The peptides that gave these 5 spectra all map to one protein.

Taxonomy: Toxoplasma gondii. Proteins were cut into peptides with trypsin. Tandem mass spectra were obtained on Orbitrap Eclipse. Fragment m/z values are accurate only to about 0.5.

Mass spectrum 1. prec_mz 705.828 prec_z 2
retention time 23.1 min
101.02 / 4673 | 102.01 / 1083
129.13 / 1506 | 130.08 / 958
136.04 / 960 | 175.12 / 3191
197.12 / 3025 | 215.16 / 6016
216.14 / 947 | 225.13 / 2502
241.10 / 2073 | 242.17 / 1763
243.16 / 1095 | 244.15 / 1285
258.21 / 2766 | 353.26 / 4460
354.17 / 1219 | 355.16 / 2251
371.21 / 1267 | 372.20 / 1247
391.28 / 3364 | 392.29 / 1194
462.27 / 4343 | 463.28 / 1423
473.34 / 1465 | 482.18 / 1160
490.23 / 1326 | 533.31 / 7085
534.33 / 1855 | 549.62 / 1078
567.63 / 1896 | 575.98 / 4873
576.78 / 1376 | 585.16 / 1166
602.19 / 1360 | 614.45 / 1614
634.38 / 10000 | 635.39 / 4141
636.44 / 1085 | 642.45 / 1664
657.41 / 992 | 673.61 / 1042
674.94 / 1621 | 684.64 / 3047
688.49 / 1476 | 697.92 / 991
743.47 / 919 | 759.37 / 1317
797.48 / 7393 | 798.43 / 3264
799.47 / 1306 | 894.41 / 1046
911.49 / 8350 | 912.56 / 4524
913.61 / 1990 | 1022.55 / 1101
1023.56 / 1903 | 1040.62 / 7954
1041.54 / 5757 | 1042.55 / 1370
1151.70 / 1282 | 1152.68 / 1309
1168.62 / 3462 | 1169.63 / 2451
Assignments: 136.04 is immonium Y | 175.12 is y1 | 215.16 is a2 | 225.13 is b2-H2O | 243.16 is b2 | 353.26 is b3-H2O | 371.21 is b3 | 391.28 is y3 | 392.29 is y3 isotope | 462.27 is y4 | 463.28 is y4 isotope | 533.31 is y5 | 534.33 is y5 isotope | 614.45 is b5 | 634.38 is y6 | 635.39 is y6 isotope | 759.37 is b6-H2O | 797.48 is y7 | 798.43 is y7 isotope | 911.49 is y8 | 912.56 is y8 isotope | 1022.55 is y9-H2O | 1040.62 is y9 | 1041.54 is y9 isotope | 1168.62 is y10 | 1169.63 is y10 isotope
Candidate sequences:
- ELQENYTAASER, 0.99

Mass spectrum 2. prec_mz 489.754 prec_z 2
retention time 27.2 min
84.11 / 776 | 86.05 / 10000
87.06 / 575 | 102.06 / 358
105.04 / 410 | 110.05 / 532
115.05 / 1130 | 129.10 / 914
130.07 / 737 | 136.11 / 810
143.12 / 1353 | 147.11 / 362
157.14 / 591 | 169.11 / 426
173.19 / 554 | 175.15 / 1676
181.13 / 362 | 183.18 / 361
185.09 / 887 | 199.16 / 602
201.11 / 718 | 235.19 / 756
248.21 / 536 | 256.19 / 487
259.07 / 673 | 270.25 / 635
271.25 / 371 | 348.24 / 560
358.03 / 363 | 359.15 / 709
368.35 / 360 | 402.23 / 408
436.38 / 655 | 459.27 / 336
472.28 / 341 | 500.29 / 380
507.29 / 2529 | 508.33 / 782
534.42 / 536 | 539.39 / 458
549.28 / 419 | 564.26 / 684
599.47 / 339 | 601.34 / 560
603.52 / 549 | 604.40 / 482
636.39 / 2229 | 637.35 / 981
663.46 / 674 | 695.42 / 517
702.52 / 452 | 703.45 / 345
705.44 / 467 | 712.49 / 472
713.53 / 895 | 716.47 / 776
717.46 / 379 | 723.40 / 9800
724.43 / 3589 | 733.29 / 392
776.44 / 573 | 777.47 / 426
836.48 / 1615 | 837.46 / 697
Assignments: 86.05 is immonium L/I | 115.05 is a2 | 143.12 is b2 | 157.14 is y1-H2O | 175.15 is y1 | 256.19 is b3 | 436.38 is y3 | 472.28 is b5 | 507.29 is y4 | 508.33 is y4 isotope | 636.39 is y5 | 637.35 is y5 isotope | 705.44 is y6-H2O | 723.40 is y6 | 724.43 is y6 isotope | 776.44 is a8 | 836.48 is y7 | 837.46 is y7 isotope
Candidate sequences:
- AAISEANFR, 0.99

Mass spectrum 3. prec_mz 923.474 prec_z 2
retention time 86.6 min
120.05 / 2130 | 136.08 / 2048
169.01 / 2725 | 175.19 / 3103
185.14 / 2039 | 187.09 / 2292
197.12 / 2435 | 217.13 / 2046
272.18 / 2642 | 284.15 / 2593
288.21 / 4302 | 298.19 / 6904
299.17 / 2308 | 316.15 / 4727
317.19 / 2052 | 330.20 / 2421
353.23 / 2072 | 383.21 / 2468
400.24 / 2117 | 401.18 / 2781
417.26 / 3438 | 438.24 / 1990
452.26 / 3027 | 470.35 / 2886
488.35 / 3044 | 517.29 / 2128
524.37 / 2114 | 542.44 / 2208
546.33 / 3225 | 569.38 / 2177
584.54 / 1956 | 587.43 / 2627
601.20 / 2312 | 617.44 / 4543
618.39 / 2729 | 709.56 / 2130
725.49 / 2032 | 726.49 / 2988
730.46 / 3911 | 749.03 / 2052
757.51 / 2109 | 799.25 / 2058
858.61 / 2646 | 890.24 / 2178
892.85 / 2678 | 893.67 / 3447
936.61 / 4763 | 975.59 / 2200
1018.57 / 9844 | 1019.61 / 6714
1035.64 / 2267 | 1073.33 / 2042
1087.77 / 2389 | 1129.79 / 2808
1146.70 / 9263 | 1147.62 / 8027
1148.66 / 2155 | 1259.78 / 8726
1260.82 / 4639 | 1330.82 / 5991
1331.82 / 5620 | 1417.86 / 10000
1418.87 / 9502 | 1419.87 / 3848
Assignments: 169.01 is b2-H2O | 175.19 is y1 | 187.09 is b2 | 288.21 is y2 or a3 | 298.19 is b3-H2O | 316.15 is b3 | 400.24 is y3-NH3 | 401.18 is a4 | 417.26 is y3 | 488.35 is a5 | 546.33 is y4 | 569.38 is b6-H2O | 587.43 is b6 | 617.44 is y5 | 709.56 is y12 2+ | 730.46 is y6 | 858.61 is y7 | 1018.57 is y8 | 1019.61 is y8 isotope | 1146.70 is y9 | 1147.62 is y9 isotope | 1259.78 is y10 | 1260.82 is y10 isotope | 1330.82 is y11 | 1331.82 is y11 isotope | 1417.86 is y12 | 1418.87 is y12 isotope
Candidate sequences:
- VSEISALQC[Carbamidomethyl]QLAEELR, 0.99

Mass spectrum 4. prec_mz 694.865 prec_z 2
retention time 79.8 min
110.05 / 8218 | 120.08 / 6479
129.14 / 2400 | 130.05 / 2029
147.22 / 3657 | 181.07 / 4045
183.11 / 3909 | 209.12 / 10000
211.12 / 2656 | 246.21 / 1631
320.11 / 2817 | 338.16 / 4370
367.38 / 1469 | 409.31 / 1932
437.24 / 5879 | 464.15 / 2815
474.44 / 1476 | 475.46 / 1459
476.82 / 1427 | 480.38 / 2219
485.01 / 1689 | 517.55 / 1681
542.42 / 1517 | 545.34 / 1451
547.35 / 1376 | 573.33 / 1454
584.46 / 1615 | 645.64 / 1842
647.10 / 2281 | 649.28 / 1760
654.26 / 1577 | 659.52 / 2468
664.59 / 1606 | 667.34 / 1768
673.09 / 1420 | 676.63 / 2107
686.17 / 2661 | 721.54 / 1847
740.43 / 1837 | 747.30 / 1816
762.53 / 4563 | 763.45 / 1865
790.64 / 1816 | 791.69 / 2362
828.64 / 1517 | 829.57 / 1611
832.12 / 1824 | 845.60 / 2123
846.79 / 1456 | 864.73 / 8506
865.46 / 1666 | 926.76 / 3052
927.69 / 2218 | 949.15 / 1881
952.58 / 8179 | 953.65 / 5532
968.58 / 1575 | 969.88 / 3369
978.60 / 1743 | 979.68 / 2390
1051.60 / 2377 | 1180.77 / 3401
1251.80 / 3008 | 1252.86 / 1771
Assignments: 120.08 is immonium F | 129.14 is y1-H2O | 147.22 is y1 | 181.07 is a2 | 209.12 is b2 | 246.21 is y2 | 320.11 is b3-H2O | 338.16 is b3 | 409.31 is a4 | 437.24 is b4 | 476.82 is y8 2+ | 480.38 is y4 | 649.28 is b6 | 686.17 is parent-H2O 2+ | 740.43 is y6 | 762.53 is b7 | 763.45 is b7 isotope | 952.58 is y8 | 953.65 is y8 isotope | 968.58 is a9 | 978.60 is b9-H2O | 1051.60 is y9 | 1180.77 is y10 | 1251.80 is y11 | 1252.86 is y11 isotope
Candidate sequences:
- HAEVPDIFSFVK, 0.99

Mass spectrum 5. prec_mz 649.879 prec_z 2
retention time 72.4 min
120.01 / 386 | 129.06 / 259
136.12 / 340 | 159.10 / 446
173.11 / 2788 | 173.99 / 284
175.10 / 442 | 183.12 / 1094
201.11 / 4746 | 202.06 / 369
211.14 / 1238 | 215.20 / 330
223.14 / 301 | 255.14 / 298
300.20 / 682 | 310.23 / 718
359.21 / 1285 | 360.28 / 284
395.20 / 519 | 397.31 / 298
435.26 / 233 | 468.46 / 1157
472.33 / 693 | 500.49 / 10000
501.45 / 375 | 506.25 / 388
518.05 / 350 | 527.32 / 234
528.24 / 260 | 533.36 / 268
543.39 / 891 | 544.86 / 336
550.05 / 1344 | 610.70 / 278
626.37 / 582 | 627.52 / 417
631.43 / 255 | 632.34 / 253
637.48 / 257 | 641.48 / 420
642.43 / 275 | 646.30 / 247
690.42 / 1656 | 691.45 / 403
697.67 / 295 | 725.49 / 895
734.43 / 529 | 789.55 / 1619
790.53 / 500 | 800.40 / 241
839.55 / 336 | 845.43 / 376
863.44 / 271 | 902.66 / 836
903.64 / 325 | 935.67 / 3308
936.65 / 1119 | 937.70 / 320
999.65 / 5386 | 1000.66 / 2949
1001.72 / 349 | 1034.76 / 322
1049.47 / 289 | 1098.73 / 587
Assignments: 173.11 is a2 | 175.10 is y1 | 183.12 is b2-H2O | 201.11 is b2 | 300.20 is b3 | 359.21 is y3 | 360.28 is y3 isotope | 397.31 is b4 | 472.33 is y4 | 500.49 is y9 2+ | 543.39 is y5 | 550.05 is y10 2+ | 690.42 is y6 | 691.45 is y6 isotope | 789.55 is y7 | 790.53 is y7 isotope | 902.66 is y8 | 903.64 is y8 isotope | 999.65 is y9 | 1000.66 is y9 isotope | 1098.73 is y10
Candidate sequences:
- SIVPLVM[Oxidation]ALPSR, 0.99

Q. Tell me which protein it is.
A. Uncharacterized protein (TGME49_200330, A0A125YJ55).

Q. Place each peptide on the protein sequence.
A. SIVPLVMALPSR (132-143), AAISEANFR (151-159), VSEISALQCQLAEELR (240-255), HAEVPDIFSFVK (436-447), ELQENYTAASER (542-553).

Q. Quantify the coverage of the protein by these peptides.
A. In residues: 61 of 589, or 10%.